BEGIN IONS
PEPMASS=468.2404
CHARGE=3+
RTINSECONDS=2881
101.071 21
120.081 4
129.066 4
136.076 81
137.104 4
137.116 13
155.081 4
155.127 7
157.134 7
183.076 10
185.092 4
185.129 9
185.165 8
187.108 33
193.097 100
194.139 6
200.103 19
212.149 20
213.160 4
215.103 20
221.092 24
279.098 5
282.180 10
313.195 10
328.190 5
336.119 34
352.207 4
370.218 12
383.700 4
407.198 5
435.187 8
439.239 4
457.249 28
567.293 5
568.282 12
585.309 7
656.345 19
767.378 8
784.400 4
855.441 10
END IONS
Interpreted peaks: 155.127: y1; 212.149: y2; 313.195: y3; 370.218: y4; 457.249: y5; 585.309: y6; 656.345: y7; 784.400: y8; 855.441: y9; 221.092: b2; 336.119: b3; 435.187: b4; 137.116: y1-H2O; 194.139: y2-H2O; 352.207: y4-H2O; 439.239: y5-H2O; 567.293: y6-H2O; 568.282: y6-NH3; 767.378: y8-NH3; 383.700: y8-H2O^2+; 193.097: a2; 157.134: internal IA-CO; 185.129: internal IA; 185.165: internal VI-CO; 187.108: internal DV-CO; 200.103: internal AQ; 213.160: internal VI; 215.103: internal DV; 279.098: internal YD; 101.071: imm Q; 136.076: imm Y
Potential peptides: {"GYDVIAQAQSGTGK[Label:13C(6)15N(2)]": 0.99}
PTMs: a heavy SILAC label on K14; Molecular formula: C53[13C]6H95N15[15N]2O22; Explained intensity: 92%; Backbone bonds with an ion: 12 of 13; Residues the ladder does not order: G1-Y2

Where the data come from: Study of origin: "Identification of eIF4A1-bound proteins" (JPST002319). The sample material stems from Homo sapiens. Conditions of this sample: strain: HEK293; material: cells; extract: streptavidin pulldown; silac mix: light naive cells vs heavy SBP-tagged eIF4A1-expressing cells. Enzyme used for proteolysis: trypsin. Data acquired on Q Exactive.